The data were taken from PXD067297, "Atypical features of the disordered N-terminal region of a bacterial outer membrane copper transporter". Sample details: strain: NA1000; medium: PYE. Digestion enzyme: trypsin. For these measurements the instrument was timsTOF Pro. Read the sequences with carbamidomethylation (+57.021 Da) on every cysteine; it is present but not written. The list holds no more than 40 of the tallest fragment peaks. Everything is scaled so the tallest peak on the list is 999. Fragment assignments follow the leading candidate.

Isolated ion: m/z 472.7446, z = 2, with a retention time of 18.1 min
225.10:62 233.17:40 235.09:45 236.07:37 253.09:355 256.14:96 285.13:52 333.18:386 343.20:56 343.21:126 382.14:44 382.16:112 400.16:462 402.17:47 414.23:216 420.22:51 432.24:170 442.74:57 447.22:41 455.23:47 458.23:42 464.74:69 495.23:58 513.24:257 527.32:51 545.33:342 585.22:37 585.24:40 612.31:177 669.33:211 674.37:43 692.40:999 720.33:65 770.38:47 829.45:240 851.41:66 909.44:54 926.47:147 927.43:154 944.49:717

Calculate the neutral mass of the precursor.
The value is 943.475 Da, the product of (m/z − 1.00728) and 2.

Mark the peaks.
mz,ion
333.18,y3 +GEK
432.24,y4 +V
545.33,y5 +L
692.40,y6 +F
829.45,y7 +H
253.09,b2 +DH
400.16,b3 +F
513.24,b4 +L
612.31,b5 +V
669.33,b6 +G
414.23,y4-H2O
527.32,y5-H2O
235.09,b2-H2O
495.23,b4-H2O
225.10,a2
944.49,p
285.13,internal HF

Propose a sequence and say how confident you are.
  DHFLVGEK	confident, 99%

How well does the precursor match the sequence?
-1.8 ppm, based on a calculated m/z of 472.7454.

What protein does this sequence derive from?
Efflux pump membrane transporter (acrB2, A0A0H3C4R5), residues 596 to 603.